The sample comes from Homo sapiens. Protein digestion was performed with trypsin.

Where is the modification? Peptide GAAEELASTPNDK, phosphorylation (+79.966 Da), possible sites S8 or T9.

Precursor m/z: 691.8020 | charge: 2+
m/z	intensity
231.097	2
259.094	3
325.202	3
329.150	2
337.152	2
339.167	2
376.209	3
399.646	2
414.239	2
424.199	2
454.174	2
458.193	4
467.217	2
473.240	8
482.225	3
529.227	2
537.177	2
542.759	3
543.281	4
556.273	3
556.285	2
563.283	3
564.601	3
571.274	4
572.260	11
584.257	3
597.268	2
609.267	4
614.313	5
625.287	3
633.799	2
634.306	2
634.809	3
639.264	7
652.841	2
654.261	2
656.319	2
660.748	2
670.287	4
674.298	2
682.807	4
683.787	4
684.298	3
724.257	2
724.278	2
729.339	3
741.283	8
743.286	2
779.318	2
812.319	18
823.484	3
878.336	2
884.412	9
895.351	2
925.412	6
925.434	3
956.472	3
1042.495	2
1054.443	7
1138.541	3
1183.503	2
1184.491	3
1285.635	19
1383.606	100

Ion(s) y5 at 654.261 and b8 at 729.339: match for T9, no match for S8. It sits on T9: GAAEELAST(ph)PNDK.

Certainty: 98%
Ions assigned:
329.150,b4
458.193,b5
473.240,y4
543.281,a6
556.273,y5-H3PO4
571.274,b6
614.313,y12-H3PO4^2
654.261,y5
682.807,precursor-H2O^2
724.257,y6-NH3
729.339,b8
741.283,y6
812.319,y7
925.412,y8
956.472,y9-H3PO4
1054.443,y9
1183.503,y10